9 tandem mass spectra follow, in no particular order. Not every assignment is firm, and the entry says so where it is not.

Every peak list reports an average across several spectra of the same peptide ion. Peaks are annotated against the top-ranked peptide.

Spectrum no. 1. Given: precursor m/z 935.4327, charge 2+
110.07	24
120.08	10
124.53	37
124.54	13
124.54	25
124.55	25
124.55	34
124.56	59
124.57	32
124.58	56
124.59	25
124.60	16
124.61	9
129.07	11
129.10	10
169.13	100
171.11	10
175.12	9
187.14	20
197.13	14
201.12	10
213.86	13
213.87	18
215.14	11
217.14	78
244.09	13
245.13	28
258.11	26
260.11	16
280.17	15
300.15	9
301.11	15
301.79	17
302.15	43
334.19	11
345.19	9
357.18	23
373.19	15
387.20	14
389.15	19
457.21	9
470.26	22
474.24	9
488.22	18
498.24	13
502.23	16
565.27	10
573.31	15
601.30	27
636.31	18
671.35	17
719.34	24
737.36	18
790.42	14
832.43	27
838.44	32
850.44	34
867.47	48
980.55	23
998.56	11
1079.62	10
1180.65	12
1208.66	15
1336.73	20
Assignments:
mz,ion
245.13,b2
302.15,b3
373.19,b4
502.23,b5
601.30,b6
129.10,y1-H2O
217.14,a2
345.19,a4
474.24,a5
573.31,a6
110.07,Imm-H
Candidate peptides:
1. LMGAEVIPVHS(+79.97)GSAT(+79.97)LK	uncertain, 45%
2. LMGAEVIPVHS(+79.97)GS(+79.97)ATLK	outside chance, 35%
3. LMGAEVIPVHSGS(+79.97)AT(+79.97)LK	outside chance, 5%
The site of the modification is ambiguous.
From protein: Tryptophan synthase beta chain (trpB, P0A879); Location: 151-167

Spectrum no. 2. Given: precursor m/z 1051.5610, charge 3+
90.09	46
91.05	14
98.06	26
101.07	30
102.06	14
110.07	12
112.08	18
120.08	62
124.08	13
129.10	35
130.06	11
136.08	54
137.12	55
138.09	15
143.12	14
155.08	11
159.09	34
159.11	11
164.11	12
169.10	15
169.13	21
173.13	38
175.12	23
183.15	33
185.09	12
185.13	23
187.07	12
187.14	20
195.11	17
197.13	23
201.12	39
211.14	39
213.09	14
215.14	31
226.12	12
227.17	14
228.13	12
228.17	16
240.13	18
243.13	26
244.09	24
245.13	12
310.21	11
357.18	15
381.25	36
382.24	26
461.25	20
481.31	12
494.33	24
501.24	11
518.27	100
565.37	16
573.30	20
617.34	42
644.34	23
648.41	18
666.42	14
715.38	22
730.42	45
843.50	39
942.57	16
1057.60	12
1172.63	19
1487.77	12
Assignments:
mz,ion
175.12,y1
461.25,y4
518.27,y5
617.34,y6
730.42,y7
843.50,y8
942.57,y9
1057.60,y10
1172.63,y11
1487.77,y14
201.12,b2
501.24,y5-NH3
173.13,a2
101.07,Imm-Q
102.06,Imm-E
Candidate peptides:
1. SIEPLKVALQD(+43.99)AGLSVSDIDDVILVGGQTR	probable, 90%
Modified residues: carboxylation on D11; Intensity explained: 30%; Bond coverage: 11 of 29; From protein: Chaperone protein DnaK (dnaK, P0A6Y8); Location: 316-345

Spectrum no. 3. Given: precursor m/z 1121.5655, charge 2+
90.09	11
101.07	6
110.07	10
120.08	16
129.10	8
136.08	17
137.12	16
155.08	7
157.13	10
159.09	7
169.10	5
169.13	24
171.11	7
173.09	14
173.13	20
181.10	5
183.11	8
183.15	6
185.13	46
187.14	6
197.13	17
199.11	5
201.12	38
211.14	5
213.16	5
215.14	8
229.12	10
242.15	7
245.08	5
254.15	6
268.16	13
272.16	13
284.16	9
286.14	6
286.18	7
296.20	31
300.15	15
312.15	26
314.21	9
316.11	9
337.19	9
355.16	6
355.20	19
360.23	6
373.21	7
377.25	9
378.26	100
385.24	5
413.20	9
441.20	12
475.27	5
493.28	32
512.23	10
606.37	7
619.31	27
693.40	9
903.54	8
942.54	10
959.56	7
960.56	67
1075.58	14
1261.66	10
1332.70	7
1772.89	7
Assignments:
mz,ion
201.12,b2
314.21,b3
385.24,b4
183.11,b2-H2O
296.20,b3-H2O
173.13,a2
159.09,Imm-W
Candidate peptides:
1. LSLATPVDEAWDGPLSLN(+0.98)GK(+0.98)R(+0.98)	uncertain, 60%

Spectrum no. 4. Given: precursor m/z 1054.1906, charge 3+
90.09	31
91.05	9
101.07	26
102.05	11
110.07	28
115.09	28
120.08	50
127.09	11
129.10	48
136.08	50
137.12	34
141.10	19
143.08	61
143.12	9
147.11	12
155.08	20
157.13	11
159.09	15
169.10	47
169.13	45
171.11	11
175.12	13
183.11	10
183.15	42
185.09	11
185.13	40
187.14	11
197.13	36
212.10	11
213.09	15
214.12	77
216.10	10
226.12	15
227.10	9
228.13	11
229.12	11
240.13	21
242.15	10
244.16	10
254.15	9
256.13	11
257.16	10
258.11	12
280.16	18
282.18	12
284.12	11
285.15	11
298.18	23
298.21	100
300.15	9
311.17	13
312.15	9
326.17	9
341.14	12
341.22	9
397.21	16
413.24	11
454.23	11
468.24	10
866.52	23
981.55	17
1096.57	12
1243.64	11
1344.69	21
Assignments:
mz,ion
143.08,b2
214.12,b3
285.15,b4
115.09,a2
257.16,a4
102.05,Imm-E
120.08,Imm-F
Candidate peptides:
1. AAAAPVTGPLADDPIQ(+0.98)ETITFDDFAK(+0.98)VDLR(+0.98)	uncertain, 60%

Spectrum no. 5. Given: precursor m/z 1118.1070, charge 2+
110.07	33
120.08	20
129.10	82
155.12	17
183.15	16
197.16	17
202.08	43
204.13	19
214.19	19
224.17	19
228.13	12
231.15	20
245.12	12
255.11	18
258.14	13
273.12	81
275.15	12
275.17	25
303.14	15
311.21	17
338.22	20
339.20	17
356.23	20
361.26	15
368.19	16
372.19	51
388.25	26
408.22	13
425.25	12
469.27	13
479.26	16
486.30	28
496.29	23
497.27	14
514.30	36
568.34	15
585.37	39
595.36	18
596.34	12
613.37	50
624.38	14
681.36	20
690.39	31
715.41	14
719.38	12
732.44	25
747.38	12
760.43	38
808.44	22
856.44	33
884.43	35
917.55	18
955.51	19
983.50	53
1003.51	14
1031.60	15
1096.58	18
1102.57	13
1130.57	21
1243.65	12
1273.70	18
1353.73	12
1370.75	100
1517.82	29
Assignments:
mz,ion
204.13,y2
275.17,y3
388.25,y4
624.38,y6
356.23,b3
514.30,b5
613.37,b6
760.43,b7
129.10,y1-H2O
258.14,y3-NH3
224.17,b2-H2O
338.22,b3-H2O
339.20,b3-NH3
425.25,b4-H2O
496.29,b5-H2O
497.27,b5-NH3
595.36,b6-H2O
596.34,b6-NH3
214.19,a2
486.30,a5
585.37,a6
732.44,a7
255.11,int NSA-H2O
273.12,int NSA
372.19,int NSAV
110.07,Imm-H
120.08,Imm-F
Candidate peptides:
1. KLNSAVFPGGQGGPLM(+57.02)HVIAGK	probable, 90%
Modified residues: carbamidomethylation on M16; Intensity explained: 50%; Bond coverage: 8 of 21; From protein: Serine hydroxymethyltransferase (glyA, P0A825); Location: 251-272

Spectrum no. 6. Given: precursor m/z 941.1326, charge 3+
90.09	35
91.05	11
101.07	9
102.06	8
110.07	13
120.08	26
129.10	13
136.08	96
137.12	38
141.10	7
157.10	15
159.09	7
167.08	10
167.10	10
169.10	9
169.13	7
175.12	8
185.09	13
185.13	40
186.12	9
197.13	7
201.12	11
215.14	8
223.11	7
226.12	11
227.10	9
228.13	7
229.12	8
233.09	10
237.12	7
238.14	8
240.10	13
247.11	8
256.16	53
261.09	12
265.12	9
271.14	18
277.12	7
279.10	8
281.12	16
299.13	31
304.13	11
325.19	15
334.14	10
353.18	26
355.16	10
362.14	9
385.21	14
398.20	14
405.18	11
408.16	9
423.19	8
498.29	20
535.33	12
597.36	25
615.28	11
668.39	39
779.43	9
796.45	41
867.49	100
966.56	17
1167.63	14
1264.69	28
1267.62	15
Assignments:
mz,ion
185.13,y1
256.16,y2
385.21,y3
498.29,y4
597.36,y5
668.39,y6
796.45,y7
867.49,y8
966.56,y9
1167.63,y11
1264.69,y12
423.19,b4
779.43,y7-NH3
304.13,b3-H2O
405.18,b4-H2O
141.10,int AP-CO
157.10,int PS-CO
167.08,int PS-H2O
169.10,int AP
185.09,int PS
233.09,int TM
237.12,int YT-CO
247.11,int YT-H2O
261.09,int ME
265.12,int YT
271.14,int AQA
277.12,int EF
279.10,int YD
281.12,int PSN-H2O
299.13,int PSN
362.14,int TME
398.20,int PSNV
408.16,int MEF
101.07,Imm-Q
102.06,Imm-E
120.08,Imm-F
136.08,Imm-Y
Candidate peptides:
1. ASYTMEFLK(+8.01)YDEAPSNVAQAVIEAR(+10.01)	secure, 99%
Modified residues: a heavy SILAC label on K9 and a heavy SILAC label on R25; Intensity explained: 70%; Bond coverage: 12 of 24; From protein: Elongation factor G (fusA, P0A6M8); Location: 678-702

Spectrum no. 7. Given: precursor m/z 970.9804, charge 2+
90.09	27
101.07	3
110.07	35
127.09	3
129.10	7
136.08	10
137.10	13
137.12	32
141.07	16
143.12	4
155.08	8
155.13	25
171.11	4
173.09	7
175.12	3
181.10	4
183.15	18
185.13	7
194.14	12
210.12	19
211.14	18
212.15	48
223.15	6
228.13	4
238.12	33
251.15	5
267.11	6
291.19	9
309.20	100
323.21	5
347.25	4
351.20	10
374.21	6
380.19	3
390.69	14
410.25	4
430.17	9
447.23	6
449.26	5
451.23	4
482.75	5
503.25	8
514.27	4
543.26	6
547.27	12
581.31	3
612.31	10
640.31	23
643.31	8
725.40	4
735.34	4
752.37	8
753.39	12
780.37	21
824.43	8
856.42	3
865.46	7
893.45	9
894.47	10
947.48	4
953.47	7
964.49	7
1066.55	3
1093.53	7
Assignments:
mz,ion
129.10,y1-H2O
110.07,Imm-H
136.08,Imm-Y
Candidate peptides:
1. GM(+57.02)PLYEH(+57.02)IAELNGTPGK	outside chance, 20%
2. (+57.02)-GMPLYEH(+57.02)IAELNGTPGK	outside chance, 10%
3. (+57.02)-GM(+57.02)PLYEHIAELNGTPGK	outside chance, 10%
The site of the modification is ambiguous.

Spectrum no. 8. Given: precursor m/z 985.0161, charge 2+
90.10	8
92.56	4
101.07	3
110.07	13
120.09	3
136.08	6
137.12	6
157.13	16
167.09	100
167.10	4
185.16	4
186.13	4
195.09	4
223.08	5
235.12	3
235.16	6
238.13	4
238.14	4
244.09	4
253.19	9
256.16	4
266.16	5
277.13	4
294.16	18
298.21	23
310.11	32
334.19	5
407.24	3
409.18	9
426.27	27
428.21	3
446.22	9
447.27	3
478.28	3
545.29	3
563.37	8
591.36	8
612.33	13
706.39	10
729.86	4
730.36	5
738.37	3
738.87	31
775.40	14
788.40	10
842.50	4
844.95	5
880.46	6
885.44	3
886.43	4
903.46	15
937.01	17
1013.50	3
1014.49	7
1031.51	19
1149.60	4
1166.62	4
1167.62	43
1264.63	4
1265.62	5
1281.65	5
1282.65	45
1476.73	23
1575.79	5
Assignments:
mz,ion
298.21,b3
591.36,b5
706.39,b6
157.13,a2
563.37,a5
101.07,Imm-Q
110.07,Imm-H
136.08,Imm-Y
Candidate peptides:
1. IAIVH(+57.02)DK(+57.02)QQYGEGLAR(+57.02)	uncertain, 50%
2. IAIVH(+57.02)DKQQYGE(+57.02)GLAR(+57.02)	outside chance, 10%
The site of the modification is ambiguous.

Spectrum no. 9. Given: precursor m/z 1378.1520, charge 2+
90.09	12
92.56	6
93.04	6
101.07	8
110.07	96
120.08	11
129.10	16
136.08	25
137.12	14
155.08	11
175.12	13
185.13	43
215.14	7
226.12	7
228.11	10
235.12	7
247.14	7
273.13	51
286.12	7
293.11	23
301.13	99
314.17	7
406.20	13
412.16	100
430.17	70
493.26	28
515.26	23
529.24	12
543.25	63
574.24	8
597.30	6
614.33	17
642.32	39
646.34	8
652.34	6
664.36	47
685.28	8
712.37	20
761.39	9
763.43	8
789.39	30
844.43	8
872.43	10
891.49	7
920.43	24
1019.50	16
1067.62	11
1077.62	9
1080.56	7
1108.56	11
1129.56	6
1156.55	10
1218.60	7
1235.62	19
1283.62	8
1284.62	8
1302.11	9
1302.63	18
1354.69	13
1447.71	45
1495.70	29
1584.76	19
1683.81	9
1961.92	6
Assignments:
mz,ion
301.13,b2
430.17,b3
543.25,b4
642.32,b5
789.39,b6
920.43,b7
1019.50,b8
412.16,b3-H2O
273.13,a2
515.26,a4
614.33,a5
761.39,a6
155.08,int PG
235.12,int HP
247.14,int VF
293.11,int YE
406.20,int YEI
685.28,int PDQSEQ
101.07,Imm-Q
110.07,Imm-H
120.08,Imm-F
136.08,Imm-Y
Candidate peptides:
1. HYEIVFMVHPDQSEQVPGM(+57.02)IER(+57.02)	favoured, 65%
2. HYEIVFMVHPDQSE(+57.02)QVPGMIER(+57.02)	outside chance, 5%
3. HYEIVFMVHPDQSEQVPGMIE(+57.02)R(+57.02)	outside chance, 5%
4. HYEIVFMVHPD(+57.02)QSEQVPGMIER(+57.02)	outside chance, 5%
The site of the modification is ambiguous.
From protein: Small ribosomal subunit protein bS6 (rpsF, P02358); Location: 3-24

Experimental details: Taxon: Escherichia coli. The method of fragmentation was HCD.